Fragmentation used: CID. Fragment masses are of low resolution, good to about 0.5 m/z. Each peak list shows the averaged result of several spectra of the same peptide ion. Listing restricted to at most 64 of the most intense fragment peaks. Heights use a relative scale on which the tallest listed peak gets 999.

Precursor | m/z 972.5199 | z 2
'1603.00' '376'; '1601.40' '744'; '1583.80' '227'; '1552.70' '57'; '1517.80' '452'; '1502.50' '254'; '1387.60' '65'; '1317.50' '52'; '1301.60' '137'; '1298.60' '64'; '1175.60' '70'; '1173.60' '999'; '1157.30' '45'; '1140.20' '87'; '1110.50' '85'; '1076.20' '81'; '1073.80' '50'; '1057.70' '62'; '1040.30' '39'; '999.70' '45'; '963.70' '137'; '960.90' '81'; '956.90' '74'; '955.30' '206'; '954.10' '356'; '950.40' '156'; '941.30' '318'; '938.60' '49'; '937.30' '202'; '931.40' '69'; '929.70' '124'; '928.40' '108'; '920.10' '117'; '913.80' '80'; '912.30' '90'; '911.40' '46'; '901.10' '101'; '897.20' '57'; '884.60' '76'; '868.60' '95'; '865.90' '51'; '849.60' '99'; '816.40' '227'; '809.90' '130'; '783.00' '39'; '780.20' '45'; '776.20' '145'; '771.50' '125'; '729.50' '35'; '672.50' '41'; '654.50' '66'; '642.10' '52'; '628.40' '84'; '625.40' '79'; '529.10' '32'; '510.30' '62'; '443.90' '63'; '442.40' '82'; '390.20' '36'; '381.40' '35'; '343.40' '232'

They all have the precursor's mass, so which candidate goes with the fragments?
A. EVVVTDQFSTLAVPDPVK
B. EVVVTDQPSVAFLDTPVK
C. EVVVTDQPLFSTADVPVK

Answer: C (EVVVTDQPLFSTADVPVK).

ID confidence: 0.99
Marked peaks: 343.40: y3 | 442.40: y4 | 628.40: y6 | 729.50: y7 | 816.40: y8 | 1173.60: y11 | 1301.60: y12 | 1517.80: y14 | 771.50: b7 | 868.60: b8 | 1387.60: b13 | 1502.50: b14 | 849.60: y16-H2O 2+ | 510.30: b5-H2O | 625.40: b6-H2O | 1110.50: b10-H2O | 1298.60: b12-H2O | 1583.80: b15-H2O